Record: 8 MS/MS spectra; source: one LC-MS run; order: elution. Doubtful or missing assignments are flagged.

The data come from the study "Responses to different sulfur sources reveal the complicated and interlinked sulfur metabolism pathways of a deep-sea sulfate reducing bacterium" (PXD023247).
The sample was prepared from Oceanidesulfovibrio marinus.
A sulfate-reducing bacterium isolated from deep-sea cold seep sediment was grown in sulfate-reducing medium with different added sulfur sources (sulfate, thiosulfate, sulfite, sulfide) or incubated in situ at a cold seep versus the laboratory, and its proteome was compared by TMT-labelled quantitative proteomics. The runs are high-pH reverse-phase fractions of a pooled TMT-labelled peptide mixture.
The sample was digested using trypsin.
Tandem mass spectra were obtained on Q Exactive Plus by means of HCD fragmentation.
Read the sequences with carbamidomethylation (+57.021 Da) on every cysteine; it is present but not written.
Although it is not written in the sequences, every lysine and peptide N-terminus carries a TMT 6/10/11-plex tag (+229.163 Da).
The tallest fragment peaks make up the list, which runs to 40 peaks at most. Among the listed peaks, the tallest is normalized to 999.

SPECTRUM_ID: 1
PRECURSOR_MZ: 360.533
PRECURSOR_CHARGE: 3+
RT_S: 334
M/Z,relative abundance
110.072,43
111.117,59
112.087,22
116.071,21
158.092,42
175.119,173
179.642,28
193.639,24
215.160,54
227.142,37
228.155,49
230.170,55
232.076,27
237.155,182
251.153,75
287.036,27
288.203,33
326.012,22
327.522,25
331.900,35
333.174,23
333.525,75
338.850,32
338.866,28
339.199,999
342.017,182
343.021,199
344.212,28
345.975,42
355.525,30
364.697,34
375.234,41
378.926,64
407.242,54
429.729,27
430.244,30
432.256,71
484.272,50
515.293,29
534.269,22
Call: RDM(ox)GSIR, probability 0.99
Mods: oxidation on M3
Chemical formula: C40[13C]4H79N14[15N]O14S
Interpreted peaks: 112.087 imm R-NH3, 158.092 y1-NH3+, 175.119 y1+, 193.639 b1++, 230.170 cleaved tag, 251.153 b2++, 288.203 y2+, 339.199 prec-CH4SO+++, 375.234 y3+, 432.256 y4+, 484.272 b2-NH3+, 515.293 y5-CH4SO+

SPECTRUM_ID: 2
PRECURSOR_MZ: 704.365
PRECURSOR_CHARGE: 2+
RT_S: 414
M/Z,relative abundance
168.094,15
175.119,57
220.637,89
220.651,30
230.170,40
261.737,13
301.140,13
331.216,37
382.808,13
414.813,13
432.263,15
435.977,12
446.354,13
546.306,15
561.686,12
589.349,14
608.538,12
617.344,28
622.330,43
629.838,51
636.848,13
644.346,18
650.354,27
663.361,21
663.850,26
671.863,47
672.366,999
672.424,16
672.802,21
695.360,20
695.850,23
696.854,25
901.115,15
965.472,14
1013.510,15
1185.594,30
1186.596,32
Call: TTNAM(ox)QQNVR, probability 0.90
Mods: oxidation on M5
Chemical formula: C53[13C]4H99N18[15N]O20S
Interpreted peaks: 175.119 y1+, 230.170 cleaved tag, 331.216 b1+, 432.263 b2+, 546.306 b3+, 589.349 a4+, 617.344 b4+, 644.346 y5+, 672.366 prec-CH4SO++, 695.360 prec-H2O++, 695.850 prec-NH3++, 1013.510 y9-CH4SO+

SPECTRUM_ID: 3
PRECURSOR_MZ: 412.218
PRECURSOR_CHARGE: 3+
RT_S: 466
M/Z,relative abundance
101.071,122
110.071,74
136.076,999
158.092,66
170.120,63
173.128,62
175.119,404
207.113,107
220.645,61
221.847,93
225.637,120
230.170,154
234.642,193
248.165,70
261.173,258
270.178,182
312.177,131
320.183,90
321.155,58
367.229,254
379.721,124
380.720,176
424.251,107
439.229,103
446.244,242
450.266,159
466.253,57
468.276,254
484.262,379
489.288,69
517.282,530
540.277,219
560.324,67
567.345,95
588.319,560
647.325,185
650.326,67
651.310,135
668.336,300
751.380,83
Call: SEAAYATHR, probability 0.99
Mods: only the fixed ones
Chemical formula: C50[13C]4H84N15[15N]O17
Interpreted peaks: 110.071 imm H, 136.076 imm Y, 158.092 y1-NH3+, 175.119 y1+, 207.113 y3++, 230.170 cleaved tag, 312.177 y2+, 446.244 b2+, 466.253 y4-H2O+, 484.262 y4+, 489.288 a3+, 517.282 b3+, 560.324 a4+, 588.319 b4+, 647.325 y5+, 751.380 b5+

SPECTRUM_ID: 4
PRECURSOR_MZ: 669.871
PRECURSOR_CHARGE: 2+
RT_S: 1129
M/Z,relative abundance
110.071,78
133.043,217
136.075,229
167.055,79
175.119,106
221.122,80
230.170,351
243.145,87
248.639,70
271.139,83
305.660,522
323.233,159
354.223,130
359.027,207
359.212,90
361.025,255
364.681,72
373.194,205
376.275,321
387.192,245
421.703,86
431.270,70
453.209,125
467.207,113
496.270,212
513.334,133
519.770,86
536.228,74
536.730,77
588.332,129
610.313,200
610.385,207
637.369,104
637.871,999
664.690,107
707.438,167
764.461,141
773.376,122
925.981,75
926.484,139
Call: LM(ox)EAGESK, probability 0.60
Interpreted peaks: 230.170 cleaved tag, 376.275 y1+, 637.871 prec-CH4SO++
Looks chimeric with: EHNYCCSAGGGVINCGPPHK/4 at m/z 668.82, with 496.270 b2+, 513.334 y2+, 610.313 b3+, 610.385 y3+, 707.438 y4+, 764.461 y5+, 773.376 b4+

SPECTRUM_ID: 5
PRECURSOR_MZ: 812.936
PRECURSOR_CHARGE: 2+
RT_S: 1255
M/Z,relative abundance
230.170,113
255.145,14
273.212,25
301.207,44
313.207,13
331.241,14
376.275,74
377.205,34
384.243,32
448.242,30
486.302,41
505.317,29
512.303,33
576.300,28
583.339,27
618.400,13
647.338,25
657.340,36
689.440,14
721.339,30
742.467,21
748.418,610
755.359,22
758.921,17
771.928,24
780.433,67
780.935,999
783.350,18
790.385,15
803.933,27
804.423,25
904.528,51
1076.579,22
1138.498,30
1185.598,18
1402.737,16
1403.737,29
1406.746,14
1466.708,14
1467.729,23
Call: AM(ox)QREMQEK, probability 0.90
Mods: oxidation on M2
Chemical formula: C61[13C]8H119N17[15N]2O21S2
Interpreted peaks: 230.170 cleaved tag, 273.212 a1+, 301.207 b1+, 376.275 y1+, 384.243 b2-CH4SO+, 448.242 b2+, 505.317 y2+, 512.303 b3-CH4SO+, 576.300 b3+, 780.935 prec-CH4SO++, 804.423 prec-NH3++

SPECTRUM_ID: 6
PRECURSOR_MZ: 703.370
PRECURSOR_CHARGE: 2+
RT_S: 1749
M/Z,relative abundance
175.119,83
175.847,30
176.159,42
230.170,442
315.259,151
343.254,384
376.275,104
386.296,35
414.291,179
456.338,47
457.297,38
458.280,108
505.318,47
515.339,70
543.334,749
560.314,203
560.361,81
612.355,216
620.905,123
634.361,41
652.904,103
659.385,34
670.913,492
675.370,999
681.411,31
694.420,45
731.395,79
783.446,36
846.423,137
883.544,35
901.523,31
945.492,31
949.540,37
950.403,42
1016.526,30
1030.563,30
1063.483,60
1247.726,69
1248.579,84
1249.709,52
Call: LLCDDVAGTGR, probability 0.99
Mods: only the fixed ones
Chemical formula: C55[13C]4H101N16[15N]O20S
Interpreted peaks: 175.119 y1+, 230.170 cleaved tag, 315.259 a1+, 343.254 b1+, 456.338 b2+, 560.314 y6+, 731.395 b4+, 846.423 b5+, 945.492 b6+, 950.403 y9+, 1016.526 b7+, 1063.483 y10+
Looks chimeric with: GGLTTIEEK/2 at m/z 703.42, with 376.275 y1+, 457.297 b3+, 505.318 y2+, 634.361 y3+, 901.523 b7+, 949.540 y6+, 1030.563 b8+

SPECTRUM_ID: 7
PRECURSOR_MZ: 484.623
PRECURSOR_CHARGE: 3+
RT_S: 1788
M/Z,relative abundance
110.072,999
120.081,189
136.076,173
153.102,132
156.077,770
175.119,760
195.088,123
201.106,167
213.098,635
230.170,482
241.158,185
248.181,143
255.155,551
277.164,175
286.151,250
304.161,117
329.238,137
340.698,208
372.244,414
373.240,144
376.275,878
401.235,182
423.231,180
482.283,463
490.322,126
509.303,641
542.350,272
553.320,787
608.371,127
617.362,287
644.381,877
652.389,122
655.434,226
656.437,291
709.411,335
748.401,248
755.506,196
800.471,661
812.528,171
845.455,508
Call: VISDVGVAGIHR, probability 0.99
Mods: only the fixed ones
Chemical formula: C61[13C]4H111N18[15N]O18
Interpreted peaks: 110.072 imm H, 175.119 y1+, 230.170 cleaved tag, 277.164 y5++, 329.238 b1+, 482.283 y4+, 553.320 y5+, 644.381 b4+, 652.389 y6+, 709.411 y7+, 800.471 b6+

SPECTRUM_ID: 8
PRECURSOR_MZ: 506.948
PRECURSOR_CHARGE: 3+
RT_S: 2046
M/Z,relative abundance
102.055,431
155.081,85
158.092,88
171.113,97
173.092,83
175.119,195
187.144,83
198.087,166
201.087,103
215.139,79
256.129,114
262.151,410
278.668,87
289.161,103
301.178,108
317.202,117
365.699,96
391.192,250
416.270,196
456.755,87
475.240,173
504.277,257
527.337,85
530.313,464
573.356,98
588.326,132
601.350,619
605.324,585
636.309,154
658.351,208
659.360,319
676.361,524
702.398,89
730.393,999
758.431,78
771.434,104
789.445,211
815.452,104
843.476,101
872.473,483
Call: SVNAELATLESR, probability 0.99
Mods: only the fixed ones
Chemical formula: C61[13C]4H112N17[15N]O23
Interpreted peaks: 102.055 imm E, 155.081 AT-H2O internal, 158.092 y1-NH3+, 173.092 AT internal, 175.119 y1+, 187.144 TL-CO internal, 201.087 AE internal, 215.139 TL internal, 262.151 y2+, 317.202 b1+, 391.192 y3+, 416.270 b2+, 504.277 y4+, 530.313 b3+, 573.356 a4+, 601.350 b4+, 605.324 y5+, 658.351 y6-H2O+, 676.361 y6+, 702.398 a5+, 730.393 b5+, 771.434 y7-H2O+, 789.445 y7+, 843.476 b6+